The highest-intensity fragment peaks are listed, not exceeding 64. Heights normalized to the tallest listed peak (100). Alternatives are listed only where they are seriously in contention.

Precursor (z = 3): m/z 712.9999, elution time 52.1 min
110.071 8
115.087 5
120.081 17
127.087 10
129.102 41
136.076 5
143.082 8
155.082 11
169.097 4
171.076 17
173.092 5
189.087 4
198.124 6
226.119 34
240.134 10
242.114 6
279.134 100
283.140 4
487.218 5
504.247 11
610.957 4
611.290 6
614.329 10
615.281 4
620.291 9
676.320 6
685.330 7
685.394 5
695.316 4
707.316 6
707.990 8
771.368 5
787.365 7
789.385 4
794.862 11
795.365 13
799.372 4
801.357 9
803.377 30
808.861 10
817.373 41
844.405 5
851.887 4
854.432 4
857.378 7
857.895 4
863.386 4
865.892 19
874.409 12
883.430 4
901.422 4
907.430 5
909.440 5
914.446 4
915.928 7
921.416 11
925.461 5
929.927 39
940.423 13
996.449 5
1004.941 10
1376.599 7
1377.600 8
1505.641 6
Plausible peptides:
#1 KEAEEEFWYRQHPQPY (very likely)
Monoisotopic mass: 2135.9701 Da
Intensity explained: 51%
Bond coverage: 7 of 15
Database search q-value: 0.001
From protein: NADH dehydrogenase [ubiquinone] 1 beta subcomplex subunit 9 (NDUFB9, Q9Y6M9)
Location: 65-80
Precursor neutral mass: 2135.978 Da
Residues whose order the peaks leave open: A3-F7, W8-Y9, R10-H12, P15-Y16
Peak annotations: [(110.071, "H immonium"), (120.081, "F immonium"), (136.076, "Y immonium"), (198.124, "int. PQ-CO"), (226.119, "int. PQ"), (240.134, "b_2-H2O+"), (279.134, "y_2+"), (487.218, "y_4-NH3+"), (504.247, "y_4+"), (707.316, "precursor-NH3+++"), (808.861, "b_12-NH3++"), (817.373, "b_12++"), (857.378, "b_13-NH3++"), (863.386, "b_7+"), (865.892, "b_13++"), (921.416, "b_14-NH3++"), (925.461, "y_7+"), (929.927, "b_14++"), (940.423, "y_14++"), (1004.941, "y_15++")]

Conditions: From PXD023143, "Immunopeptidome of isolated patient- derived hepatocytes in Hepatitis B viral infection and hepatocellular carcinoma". Derived from Homo sapiens. Sample details: extract: HLA-I bound peptides (immunoprecipitation). The peptides were measured without protease digestion. How were the spectra acquired? On Orbitrap Fusion Lumos, using HCD.